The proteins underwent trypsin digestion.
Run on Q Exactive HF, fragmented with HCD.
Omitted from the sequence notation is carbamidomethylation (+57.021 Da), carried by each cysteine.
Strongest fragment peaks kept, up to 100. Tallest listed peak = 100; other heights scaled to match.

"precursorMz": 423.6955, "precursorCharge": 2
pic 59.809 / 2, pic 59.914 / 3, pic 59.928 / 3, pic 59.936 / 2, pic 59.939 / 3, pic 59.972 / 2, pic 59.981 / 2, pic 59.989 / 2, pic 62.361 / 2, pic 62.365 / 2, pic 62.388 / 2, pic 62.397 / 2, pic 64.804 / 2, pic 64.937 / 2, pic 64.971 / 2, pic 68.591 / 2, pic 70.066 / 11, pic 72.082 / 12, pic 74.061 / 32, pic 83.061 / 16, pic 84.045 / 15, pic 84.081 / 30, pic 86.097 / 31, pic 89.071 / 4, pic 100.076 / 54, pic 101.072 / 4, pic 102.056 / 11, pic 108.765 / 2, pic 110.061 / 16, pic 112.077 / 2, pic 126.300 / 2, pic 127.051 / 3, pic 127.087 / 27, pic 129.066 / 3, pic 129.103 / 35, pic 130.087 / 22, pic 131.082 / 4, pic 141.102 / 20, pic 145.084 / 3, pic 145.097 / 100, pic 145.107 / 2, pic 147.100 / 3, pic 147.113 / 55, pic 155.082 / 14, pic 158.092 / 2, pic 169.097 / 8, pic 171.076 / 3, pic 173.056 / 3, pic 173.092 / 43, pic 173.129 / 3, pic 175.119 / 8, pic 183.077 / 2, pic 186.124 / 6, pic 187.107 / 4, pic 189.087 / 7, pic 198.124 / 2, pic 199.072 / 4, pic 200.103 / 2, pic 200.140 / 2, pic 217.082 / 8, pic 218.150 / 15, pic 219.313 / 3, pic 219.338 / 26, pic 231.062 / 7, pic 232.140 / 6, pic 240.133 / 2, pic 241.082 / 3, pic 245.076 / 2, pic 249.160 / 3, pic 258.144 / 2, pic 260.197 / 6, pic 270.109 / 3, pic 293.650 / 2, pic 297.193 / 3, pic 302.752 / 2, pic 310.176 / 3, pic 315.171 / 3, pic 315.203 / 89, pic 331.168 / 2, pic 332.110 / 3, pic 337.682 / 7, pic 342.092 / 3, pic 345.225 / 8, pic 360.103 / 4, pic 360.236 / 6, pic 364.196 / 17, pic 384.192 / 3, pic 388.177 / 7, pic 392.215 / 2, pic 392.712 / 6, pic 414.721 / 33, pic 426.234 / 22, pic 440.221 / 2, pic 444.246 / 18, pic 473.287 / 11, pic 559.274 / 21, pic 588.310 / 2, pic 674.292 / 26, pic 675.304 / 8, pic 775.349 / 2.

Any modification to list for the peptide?
Modifications to report: none.

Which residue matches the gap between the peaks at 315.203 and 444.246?
Observed difference: 129.043. Matching residue: glutamate (E). Residue mass: 129.043.

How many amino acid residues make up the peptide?
Number of residues: 8.

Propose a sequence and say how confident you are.
ATDDEPAK 99%

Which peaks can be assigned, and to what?
a2 at 145.097, y3 at 315.203, y1 at 147.113, b2 at 173.092, y1-H2O at 129.103, T immonium at 74.061, K-NH3 immonium at 84.081, y1-NH3 at 130.087, y4-H2O at 426.234, y5 at 559.274, int PA-CO at 141.102, y4 at 444.246, y2 at 218.150, E-H2O immonium at 84.045, b2-H2O at 155.082, P immonium at 70.066, E immonium at 102.056, int PA at 169.097, int TD at 217.082, y7++ at 388.177, int DD at 231.062, int TD-CO at 189.087, int TD-H2O at 199.072, int DDE at 360.103, y3-H2O at 297.193, b3-H2O at 270.109, int DDE-H2O at 342.092, int TDD at 332.110, int DE at 245.076, y2-H2O at 200.140, y7 at 775.349

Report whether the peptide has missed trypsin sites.
No.